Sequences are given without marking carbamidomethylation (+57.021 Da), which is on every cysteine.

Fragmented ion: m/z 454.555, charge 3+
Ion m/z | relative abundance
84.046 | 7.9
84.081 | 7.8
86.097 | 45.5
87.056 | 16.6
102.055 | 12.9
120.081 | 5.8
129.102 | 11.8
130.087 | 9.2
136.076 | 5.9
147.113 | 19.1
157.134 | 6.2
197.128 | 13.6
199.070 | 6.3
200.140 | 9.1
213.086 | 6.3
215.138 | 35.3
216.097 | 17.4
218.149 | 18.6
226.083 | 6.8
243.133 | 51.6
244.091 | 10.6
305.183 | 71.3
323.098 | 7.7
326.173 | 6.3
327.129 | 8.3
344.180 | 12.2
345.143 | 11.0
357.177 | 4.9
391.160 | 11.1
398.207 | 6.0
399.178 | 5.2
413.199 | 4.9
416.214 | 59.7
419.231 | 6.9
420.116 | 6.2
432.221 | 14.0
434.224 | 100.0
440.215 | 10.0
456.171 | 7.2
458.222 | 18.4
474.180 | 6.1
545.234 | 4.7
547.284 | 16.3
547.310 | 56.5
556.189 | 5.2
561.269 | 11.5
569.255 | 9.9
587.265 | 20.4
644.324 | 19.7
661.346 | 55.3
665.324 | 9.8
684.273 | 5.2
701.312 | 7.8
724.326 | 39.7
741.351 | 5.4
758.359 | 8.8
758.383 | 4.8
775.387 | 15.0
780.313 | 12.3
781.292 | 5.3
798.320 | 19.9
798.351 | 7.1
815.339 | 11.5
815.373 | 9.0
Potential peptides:
#1 IETNENNLESAK 99%
Modified residues: none
Calculated monoisotopic mass: 1360.6470 Da
Matched intensity: 74%
Species: Homo sapiens
Measured neutral mass: 1360.643 Da
Order not fixed by the main ion series: I1-E2
Fragment matches: y4 434.22, y3 305.18, y4-18 416.21, y5 547.31, y6 661.35, b2 243.13, L/I immonium 86.10, a2 215.14, b5 587.27, b7-17 798.32, y6-17 644.32, y1 147.11, y2 218.15, b4 458.22, internal TN 216.10, N immonium 87.06, y7 775.39, E immonium 102.06, b3 344.18, y1-18 129.10, b7 815.34, internal NE 244.09, b4-18 440.22, b5-18 569.26, y1-17 130.09, y2-18 200.14, y7-17 758.36, b6 701.31, K-17 immonium 84.08, internal NE-18 226.08, b3-18 326.17, internal ETNE 474.18, b6-17 684.27, internal NLE 357.18

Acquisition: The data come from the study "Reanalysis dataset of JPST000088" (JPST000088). The biological material was derived from Homo sapiens. The protease here was trypsin. Which instrument? TripleTOF 5600.